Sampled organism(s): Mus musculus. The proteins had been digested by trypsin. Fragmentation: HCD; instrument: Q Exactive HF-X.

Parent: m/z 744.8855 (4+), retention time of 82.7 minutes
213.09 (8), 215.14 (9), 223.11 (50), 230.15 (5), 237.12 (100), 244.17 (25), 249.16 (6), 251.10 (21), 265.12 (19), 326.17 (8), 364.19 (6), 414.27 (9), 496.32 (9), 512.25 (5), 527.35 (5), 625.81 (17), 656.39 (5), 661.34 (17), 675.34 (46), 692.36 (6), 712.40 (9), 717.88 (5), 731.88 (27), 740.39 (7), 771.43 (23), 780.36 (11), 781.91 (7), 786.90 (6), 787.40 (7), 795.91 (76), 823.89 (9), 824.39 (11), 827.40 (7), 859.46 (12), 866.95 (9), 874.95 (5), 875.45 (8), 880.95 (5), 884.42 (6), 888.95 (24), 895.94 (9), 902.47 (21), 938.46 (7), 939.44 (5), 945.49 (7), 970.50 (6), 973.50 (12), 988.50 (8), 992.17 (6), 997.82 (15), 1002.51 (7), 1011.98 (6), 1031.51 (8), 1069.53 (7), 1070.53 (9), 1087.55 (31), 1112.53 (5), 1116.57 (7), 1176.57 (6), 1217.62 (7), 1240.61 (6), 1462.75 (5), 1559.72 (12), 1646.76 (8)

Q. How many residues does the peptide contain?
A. Its length is 26 residues.

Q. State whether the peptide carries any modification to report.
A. No.

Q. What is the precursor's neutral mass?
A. It comes to 2975.513 Da, via (m/z − 1.00728) × 4.

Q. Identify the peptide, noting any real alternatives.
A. ATGLHFRHTDNVIQWLNAMDEIGLPK [0.99]

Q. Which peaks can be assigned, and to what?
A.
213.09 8 ?
215.14 9 ?
223.11 50 ?
230.15 5 ?
237.12 100 ?
244.17 25 y2+
249.16 6 ?
251.10 21 ?
265.12 19 ?
326.17 8 ?
364.19 6 ?
414.27 9 y4+
496.32 9 ?
512.25 5 ?
527.35 5 y5+
625.81 17 b11++
656.39 5 y6+
661.34 17 ?
675.34 46 b12++
692.36 6 b18+++
712.40 9 ?
717.88 5 ?
731.88 27 b13++
740.39 7 prec-H2O++++
771.43 23 y7+
780.36 11 ?
781.91 7 ?
786.90 6 b14-H2O++
787.40 7 b14-NH3++
795.91 76 b14++
823.89 9 ?
824.39 11 ?
827.40 7 ?
859.46 12 ?
866.95 9 ?
874.95 5 ?
875.45 8 ?
880.95 5 ?
884.42 6 ?
888.95 24 b15++
895.94 9 ?
902.47 21 y8+
938.46 7 ?
939.44 5 ?
945.49 7 b16++
970.50 6 ?
973.50 12 y9+
988.50 8 ?
992.17 6 ?
997.82 15 ?
1002.51 7 b17++
1011.98 6 ?
1031.51 8 ?
1069.53 7 y10-H2O+
1070.53 9 y10-H2O+ M+1
1087.55 31 y10+
1112.53 5 ?
1116.57 7 ?
1176.57 6 ?
1217.62 7 ?
1240.61 6 y21-NH3++
1462.75 5 b13+
1559.72 12 ?
1646.76 8 ?

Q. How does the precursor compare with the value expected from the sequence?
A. Calculation gives m/z 744.8842, hence an error of +1.8 ppm.